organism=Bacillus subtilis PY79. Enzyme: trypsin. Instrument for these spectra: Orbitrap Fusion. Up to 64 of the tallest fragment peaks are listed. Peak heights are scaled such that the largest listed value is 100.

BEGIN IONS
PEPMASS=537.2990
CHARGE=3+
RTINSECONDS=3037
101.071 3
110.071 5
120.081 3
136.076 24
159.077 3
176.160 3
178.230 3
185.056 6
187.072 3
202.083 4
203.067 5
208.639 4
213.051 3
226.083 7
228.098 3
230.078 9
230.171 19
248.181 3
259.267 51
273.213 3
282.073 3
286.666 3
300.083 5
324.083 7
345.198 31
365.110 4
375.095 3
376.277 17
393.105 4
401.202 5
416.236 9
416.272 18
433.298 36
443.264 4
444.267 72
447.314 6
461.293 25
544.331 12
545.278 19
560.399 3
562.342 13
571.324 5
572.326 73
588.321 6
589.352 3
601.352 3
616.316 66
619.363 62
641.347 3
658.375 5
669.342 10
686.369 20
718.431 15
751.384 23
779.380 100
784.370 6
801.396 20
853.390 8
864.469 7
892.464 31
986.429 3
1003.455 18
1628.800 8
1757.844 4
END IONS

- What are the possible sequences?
    [TMT6plex]-ADEAYLVGEGK[TMT6plex]	98%

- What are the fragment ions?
  Y immonium = 136.076 | int(GE-CO) = 159.077 | int(GE) = 187.072 | y2-NH3++ = 208.639 | intact tag = 230.171 | a1 = 273.213 | y1 = 376.277 | b2 = 416.236 | y2-NH3 = 416.272 | y2 = 433.298 | y3-H2O = 544.331 | b3 = 545.278 | y3 = 562.342 | a4 = 588.321 | y4-H2O = 601.352 | b4 = 616.316 | y4 = 619.363 | y5 = 718.431 | a5 = 751.384 | b5 = 779.380 | a6 = 864.469 | b6 = 892.464